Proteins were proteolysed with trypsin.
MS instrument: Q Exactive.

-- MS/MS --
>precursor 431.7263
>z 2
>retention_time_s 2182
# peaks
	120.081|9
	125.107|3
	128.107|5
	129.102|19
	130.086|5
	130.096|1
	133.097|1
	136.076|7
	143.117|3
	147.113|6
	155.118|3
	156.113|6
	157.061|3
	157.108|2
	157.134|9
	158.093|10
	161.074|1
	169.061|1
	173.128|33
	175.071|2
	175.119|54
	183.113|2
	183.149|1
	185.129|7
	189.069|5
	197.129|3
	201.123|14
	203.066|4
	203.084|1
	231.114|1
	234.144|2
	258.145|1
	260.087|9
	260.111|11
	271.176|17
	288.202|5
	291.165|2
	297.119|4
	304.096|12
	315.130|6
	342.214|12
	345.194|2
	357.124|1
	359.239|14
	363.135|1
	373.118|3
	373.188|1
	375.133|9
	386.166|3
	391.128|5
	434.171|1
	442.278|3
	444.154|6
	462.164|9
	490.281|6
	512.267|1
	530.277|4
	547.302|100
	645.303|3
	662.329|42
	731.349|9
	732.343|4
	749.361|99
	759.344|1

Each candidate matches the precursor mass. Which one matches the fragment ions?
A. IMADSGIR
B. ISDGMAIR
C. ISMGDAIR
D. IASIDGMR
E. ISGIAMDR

(B)
b and y ions that find a matching peak: 3 for A, 8 for B, 6 for C, 3 for D and 5 for E.

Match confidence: confident, 99%
Peak labels:
y1: 175.12
y2: 288.20
y3: 359.24
y4: 490.28
y5: 547.30
y6: 662.33
y7: 749.36
b2: 201.12
y1-18: 157.11
y1-17: 158.09
y2-17: 271.18
y3-17: 342.21
y5-17: 530.28
y6-17: 645.30
y7-18: 731.35
b2-18: 183.11
a2: 173.13
internal AI-28: 157.13
internal GM-28: 161.07
internal SD-28: 175.07
internal AI: 185.13
internal GM: 189.07
internal SD: 203.07
internal MA: 203.08
internal SDG: 260.09
internal DGM: 304.10
internal GMAI: 373.19
internal DGMA: 375.13
internal SDGM: 391.13